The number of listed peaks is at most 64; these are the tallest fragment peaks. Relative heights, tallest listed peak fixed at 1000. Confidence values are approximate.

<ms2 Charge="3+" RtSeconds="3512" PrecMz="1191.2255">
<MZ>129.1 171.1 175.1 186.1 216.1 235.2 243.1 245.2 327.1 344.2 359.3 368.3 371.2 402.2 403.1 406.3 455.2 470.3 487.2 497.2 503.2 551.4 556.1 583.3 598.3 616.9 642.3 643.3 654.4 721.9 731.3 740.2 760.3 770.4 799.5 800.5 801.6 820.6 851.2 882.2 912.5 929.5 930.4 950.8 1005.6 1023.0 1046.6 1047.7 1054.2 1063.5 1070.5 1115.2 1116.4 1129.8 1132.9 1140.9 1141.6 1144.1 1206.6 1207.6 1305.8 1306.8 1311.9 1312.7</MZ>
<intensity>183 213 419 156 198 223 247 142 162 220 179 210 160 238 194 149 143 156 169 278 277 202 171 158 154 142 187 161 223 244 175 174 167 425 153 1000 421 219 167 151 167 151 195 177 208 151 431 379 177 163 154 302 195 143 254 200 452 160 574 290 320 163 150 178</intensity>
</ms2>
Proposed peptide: VATNQQGGPM(ox)QYGVDNNGANPHVNYEPSITGGLR
Assignment confidence: good, 90%
Calculated mass: 3570.6546 Da; Error: +0.0 ppm; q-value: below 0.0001; Protein: catalase (MSMEI_6071, I7GAC8); Location: 379-412; Residues whose order the peaks leave open: V1-A2, T3-Q6, G7-D15, N16-N20, N24-Y25, P27-I29, G31-L33
Fragment ions: 171.1 is b2, 175.1 is y1, 368.3 is b4-H2O, 402.2 is y4, 497.2 is b5-NH3, 503.2 is y5, 598.3 is y6-H2O, 642.3 is b6, 721.9 is y13++, 770.4 is y14++, 800.5 is y8, 801.6 is y8 isotope, 912.5 is y9-NH3, 929.5 is y9, 1005.6 is y19++, 1206.6 is y11, 1207.6 is y11 isotope, 1305.8 is y12, 1306.8 is y12 isotope

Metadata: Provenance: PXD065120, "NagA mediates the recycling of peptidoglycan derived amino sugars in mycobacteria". The origin of the sample is Mycolicibacterium smegmatis. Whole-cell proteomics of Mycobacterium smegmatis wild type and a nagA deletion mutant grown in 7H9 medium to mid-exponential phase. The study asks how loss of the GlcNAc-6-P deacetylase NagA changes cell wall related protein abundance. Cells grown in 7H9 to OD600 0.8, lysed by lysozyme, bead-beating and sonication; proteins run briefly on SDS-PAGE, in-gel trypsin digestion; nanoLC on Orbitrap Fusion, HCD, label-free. Sample conditions: material: whole cells; medium: Middlebrook 7H9; time: mid-exponential phase (OD600 0.8); genotype: wild type. The sample was digested using trypsin. The spectra were recorded on Orbitrap Fusion. Fragment masses are of low resolution, good to about 0.5 m/z.